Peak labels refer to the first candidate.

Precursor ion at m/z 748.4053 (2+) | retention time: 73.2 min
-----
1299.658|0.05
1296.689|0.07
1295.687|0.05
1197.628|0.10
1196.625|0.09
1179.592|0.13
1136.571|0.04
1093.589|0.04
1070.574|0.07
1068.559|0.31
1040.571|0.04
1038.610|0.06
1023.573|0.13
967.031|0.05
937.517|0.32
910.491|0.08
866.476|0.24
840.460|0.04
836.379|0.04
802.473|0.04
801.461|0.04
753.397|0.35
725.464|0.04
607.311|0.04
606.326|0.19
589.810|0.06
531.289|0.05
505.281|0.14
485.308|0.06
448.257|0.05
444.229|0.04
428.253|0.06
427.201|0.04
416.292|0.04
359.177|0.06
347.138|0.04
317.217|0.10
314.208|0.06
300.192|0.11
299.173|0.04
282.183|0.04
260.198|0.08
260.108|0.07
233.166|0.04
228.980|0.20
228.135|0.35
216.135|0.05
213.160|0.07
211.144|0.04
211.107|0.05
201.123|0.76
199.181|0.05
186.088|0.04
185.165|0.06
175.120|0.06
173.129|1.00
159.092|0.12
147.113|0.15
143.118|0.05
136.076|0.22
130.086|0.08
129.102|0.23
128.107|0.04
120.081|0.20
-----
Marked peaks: 147.113: y1 +K, 260.198: y2 +L, 448.257: y4 +GM, 505.281: y5 +G, 606.326: y6 +T, 753.397: y7 +F, 866.476: y8 +I, 937.517: y9 +A, 1068.559: y10 +M, 1196.625: y11 +Q, 1295.687: y12 +V, 201.123: b2 +SI, 300.192: b3 +V, 428.253: b4 +Q, 129.102: y1-18, 130.086: y1-17, 1179.592: y11-17, 589.810: y11-18^2+, 282.183: b3-18, 173.129: a2, 185.165: internal IV-28, 213.160: internal IV, 228.135: internal VQ, 260.108: internal QM, 347.138: internal TGGM, 359.177: internal VQM, 444.229: internal QMAI, 120.081: immonium F, 1197.628: y11 iso1, 1296.689: y12 iso1
Leading candidate: SIVQMAIFTGGMLK (very high)
Mods: none
Precursor error: +1.5 ppm
Share of listed intensity explained: 72%
Bonds covered: 11 of 13
Neutral mass: 1494.796 Da
Order not shown by the fragments: S1-I2, G11-M12

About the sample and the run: Conditions of this sample: organism: Metallosphaera javensis; material: whole cells; treatment: none (host monoculture). The digesting enzyme was trypsin. Spectra from Orbitrap Exploris 480, fragmentation method HCD.